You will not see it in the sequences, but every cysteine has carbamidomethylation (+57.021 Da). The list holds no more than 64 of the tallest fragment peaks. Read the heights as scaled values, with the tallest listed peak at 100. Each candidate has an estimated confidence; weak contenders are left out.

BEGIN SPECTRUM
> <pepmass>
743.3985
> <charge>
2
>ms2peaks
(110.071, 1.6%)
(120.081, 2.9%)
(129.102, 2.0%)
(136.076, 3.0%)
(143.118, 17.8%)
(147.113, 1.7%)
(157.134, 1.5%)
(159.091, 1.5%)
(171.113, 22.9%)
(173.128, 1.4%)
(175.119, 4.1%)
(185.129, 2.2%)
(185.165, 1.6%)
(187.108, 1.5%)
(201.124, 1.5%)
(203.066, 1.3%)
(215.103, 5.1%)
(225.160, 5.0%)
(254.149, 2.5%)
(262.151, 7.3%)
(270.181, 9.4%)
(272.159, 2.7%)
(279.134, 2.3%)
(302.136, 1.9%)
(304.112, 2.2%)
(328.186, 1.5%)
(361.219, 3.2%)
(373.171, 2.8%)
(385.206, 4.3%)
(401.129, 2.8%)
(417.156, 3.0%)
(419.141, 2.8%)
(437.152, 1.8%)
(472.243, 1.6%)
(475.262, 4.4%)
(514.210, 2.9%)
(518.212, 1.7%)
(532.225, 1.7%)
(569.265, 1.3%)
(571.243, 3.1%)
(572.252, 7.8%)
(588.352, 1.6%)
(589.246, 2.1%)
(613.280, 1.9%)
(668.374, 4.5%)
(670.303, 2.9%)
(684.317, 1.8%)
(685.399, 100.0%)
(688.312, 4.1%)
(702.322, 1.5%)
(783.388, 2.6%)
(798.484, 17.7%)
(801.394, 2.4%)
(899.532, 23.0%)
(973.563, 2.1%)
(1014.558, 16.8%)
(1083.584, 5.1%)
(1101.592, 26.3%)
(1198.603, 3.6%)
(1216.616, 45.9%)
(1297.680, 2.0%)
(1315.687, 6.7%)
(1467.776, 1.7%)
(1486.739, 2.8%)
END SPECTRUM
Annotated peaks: 143.118 -> a2 | 171.113 -> b2 | 175.119 -> y1 | 187.108 -> int VS | 203.066 -> int DS | 215.103 -> int VD | 262.151 -> y2 | 270.181 -> b3 | 302.136 -> int VDS | 304.112 -> int SDT | 328.186 -> int LVD | 361.219 -> y3 | 385.206 -> b4 | 419.141 -> int DSDT | 472.243 -> b5 | 475.262 -> y4 | 588.352 -> y5 | 668.374 -> y6-NH3 | 670.303 -> b7-H2O | 685.399 -> y6 | 688.312 -> b7 | 783.388 -> b8-H2O | 798.484 -> y7 | 801.394 -> b8 | 899.532 -> y8 | 1014.558 -> y9 | 1083.584 -> y10-H2O | 1101.592 -> y10 | 1198.603 -> y11-H2O | 1216.616 -> y11 | 1297.680 -> y12-H2O | 1315.687 -> y12
Suggested sequence: GLVDSDTLPLNVSR, 99%
Modifications: none
Elemental formula: C63H108N18O23
Calculated mass: 1484.7835 Da
Precursor error: -0.7 ppm
Intensity explained: 82%
Bonds covered: 12 of 13
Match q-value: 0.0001
Neutral mass: 1484.782 Da

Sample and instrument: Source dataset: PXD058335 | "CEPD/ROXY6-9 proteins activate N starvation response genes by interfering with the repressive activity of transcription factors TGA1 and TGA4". The sample was taken from Arabidopsis thaliana. The proteins were cleaved with trypsin. Tandem mass spectra were obtained on Q Exactive HF. Fragment peaks have been charge-reduced to 1+ wherever their charge could be determined.